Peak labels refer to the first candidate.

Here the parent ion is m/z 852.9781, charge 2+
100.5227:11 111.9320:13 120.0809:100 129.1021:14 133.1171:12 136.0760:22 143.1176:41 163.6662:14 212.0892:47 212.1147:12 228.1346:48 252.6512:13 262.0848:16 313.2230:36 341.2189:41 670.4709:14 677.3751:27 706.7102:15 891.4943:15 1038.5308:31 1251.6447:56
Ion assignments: 677.3751: y7, 891.4943: y9, 1038.5308: y10, 1251.6447: y12, 228.1346: b3, 341.2189: b4, 143.1176: a2, 313.2230: a4, 120.0809: imm(F)
Hits:
#1 GLGIINVM(+15.99)TLFGAGAVR: 90%
Mods: oxidation on M8; Precursor error: +1.4 ppm; Bond coverage: 6 of 16; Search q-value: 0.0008; Protein's organism: Bacillus subtilis; Stretches of unproven order: G1-G3, N6-V7, T9-L10, F11-R17

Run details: The material is from Bacillus subtilis subsp. subtilis str. 168. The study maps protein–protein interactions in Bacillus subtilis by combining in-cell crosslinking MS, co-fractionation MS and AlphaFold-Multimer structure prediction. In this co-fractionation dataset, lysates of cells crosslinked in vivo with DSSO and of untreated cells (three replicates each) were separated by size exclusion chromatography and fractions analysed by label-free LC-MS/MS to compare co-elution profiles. Experimental condition: strain: 168. Digestion protease: trypsin. Spectrometer: Q Exactive.